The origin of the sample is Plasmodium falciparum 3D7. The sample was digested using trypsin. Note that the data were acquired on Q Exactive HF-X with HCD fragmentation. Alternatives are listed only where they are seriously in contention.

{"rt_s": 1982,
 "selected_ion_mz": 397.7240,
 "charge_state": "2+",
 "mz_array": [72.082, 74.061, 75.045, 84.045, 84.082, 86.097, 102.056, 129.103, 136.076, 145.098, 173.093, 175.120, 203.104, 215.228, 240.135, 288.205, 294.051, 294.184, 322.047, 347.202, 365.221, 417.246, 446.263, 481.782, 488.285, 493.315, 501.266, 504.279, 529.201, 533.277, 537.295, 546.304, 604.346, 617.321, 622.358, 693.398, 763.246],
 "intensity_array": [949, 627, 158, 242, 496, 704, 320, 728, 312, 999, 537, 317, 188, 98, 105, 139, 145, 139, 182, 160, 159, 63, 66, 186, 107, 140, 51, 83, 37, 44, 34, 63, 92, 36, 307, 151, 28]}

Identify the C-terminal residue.
Lysine, symbol K.

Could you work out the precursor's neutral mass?
That works out to 793.433 Da: (m/z − 1.00728) × 2.

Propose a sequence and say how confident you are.
TAEKAFK
Reliability: 99%

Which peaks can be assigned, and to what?
ion	m/z
a1	74.061
imm E-H2O	84.045
imm K-NH3	84.082
imm E	102.056
y1-H2O	129.103
a2	145.098
b2	173.093
y2	294.184
y6++	347.202
y3	365.221
y4	493.315
b5	501.266
y5-H2O	604.346
y5	622.358
y6	693.398

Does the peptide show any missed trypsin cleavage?
1 left uncut: after K4.

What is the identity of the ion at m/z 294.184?
Identity of m/z 294.184: y2 - the last 2 residues (FK), charge 1+.